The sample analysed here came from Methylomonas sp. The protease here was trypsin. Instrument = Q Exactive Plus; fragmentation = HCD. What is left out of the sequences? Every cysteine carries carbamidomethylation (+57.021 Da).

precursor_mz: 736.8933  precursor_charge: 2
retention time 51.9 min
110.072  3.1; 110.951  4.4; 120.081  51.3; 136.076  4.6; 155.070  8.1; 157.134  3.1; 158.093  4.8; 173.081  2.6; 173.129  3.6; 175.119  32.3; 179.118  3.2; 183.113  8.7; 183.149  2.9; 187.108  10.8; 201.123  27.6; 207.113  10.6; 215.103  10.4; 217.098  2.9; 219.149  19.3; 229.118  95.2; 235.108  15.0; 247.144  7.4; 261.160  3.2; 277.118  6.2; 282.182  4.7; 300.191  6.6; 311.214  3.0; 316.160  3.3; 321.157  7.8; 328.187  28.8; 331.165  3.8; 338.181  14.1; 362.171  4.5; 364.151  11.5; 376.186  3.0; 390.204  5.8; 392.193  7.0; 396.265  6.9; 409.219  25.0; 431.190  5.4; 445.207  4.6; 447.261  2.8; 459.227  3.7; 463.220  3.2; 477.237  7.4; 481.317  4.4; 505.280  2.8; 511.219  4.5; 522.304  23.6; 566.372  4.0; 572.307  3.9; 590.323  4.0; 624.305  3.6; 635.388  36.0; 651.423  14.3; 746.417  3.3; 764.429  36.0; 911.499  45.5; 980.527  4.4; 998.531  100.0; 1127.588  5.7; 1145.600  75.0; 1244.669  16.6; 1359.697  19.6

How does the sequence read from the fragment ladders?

The 2+ precursor ion, m/z 736.8933, has neutral mass 1471.772 Da.

y ions, from the C-terminus, starting at water plus a proton (19.018):
y1 175.119: +156.101 = R
y2 338.181: +163.062 = Y
y3 409.219: +71.038 = A
y4 522.304: +113.085 = L/I
y5 635.388: +113.084 = L/I
y6 764.429: +129.041 = E
y7 911.499: +147.070 = F
y8 998.531: +87.032 = S
y9 1145.600: +147.069 = F
y10 1244.669: +99.069 = V
y11 1359.697: +115.028 = D
Interval from the last y ion to the full peptide (MH+): 113.08 = L/I

b series, N-terminal end first, starting from the mass of a proton (1.007):
b2 229.118: +228.111 = a gap that could be D + L/I, or E + V, or M + P
b3 328.187: +99.069 = V

This spectrum was matched to IDVFSFELLAYR, which has a computed mass of 1471.771 Da. Caveat: nothing in these steps tells L from I.

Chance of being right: 99%
Peak annotations: y8 at 998.53; b2 at 229.12; y9 at 1145.60; imm(F) at 120.08; y7 at 911.50; y6 at 764.43; y5 at 635.39; y1 at 175.12; b3 at 328.19; a2 at 201.12; y3 at 409.22; y4 at 522.30; y11 at 1359.70; int VF-CO at 219.15; y10 at 1244.67; int FS at 235.11; y2 at 338.18; int SFE at 364.15; int DV-CO at 187.11; int FS-CO at 207.11; int DV at 215.10; y2-NH3 at 321.16; int SFEL at 477.24; int VF at 247.14; y3-NH3 at 392.19; a3 at 300.19; int FE at 277.12; int FEL at 390.20; y9-H2O at 1127.59; y1-NH3 at 158.09; imm(Y) at 136.08; int FSFE at 511.22; int DVF at 362.17; y8-H2O at 980.53; y6-H2O at 746.42; int FS-H2O at 217.10; y4-NH3 at 505.28